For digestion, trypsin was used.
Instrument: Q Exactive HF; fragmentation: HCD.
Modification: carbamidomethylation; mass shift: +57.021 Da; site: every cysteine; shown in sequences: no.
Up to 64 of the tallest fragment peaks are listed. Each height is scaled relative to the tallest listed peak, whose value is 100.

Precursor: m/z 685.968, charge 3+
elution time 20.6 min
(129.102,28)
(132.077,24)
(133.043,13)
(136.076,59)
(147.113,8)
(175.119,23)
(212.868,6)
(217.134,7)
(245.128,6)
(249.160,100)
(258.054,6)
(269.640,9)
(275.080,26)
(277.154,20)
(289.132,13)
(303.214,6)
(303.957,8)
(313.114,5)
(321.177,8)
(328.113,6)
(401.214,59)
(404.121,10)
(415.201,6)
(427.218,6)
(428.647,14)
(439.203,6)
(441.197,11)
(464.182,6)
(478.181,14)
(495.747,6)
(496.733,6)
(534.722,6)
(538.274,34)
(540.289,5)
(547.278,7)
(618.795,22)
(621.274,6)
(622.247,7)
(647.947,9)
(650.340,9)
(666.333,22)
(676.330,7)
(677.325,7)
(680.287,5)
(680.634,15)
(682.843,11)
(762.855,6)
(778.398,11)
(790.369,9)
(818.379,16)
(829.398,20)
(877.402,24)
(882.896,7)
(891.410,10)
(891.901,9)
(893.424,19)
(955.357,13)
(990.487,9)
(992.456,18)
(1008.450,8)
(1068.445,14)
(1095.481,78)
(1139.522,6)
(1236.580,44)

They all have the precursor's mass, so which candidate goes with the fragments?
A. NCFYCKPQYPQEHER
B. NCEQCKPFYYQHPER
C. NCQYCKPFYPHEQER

The answer is B, NCEQCKPFYYQHPER. b and y ions matched: 3 for A, 17 for B and 3 for C.

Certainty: near certain
What each peak is: y1 175.119, y3 401.214, y4 538.274, y4^2 269.640, y5 666.333, y6 829.398, y6^2 415.201, y7 992.456, y7^2 496.733, y8 1139.522, y9 1236.580, y9^2 618.795, y10^2 682.843, y11^2 762.855, y13^2 891.410, y14^3 647.947, b2 275.080, b3 404.121, y12-17^2 818.379, y13-17^2 882.896, b2-17 258.054, prec-17^3 680.287, internal-PF-28 217.134, internal-PF 245.128, internal-CK 289.132, imm. C(cam) 133.043, imm. Y 136.076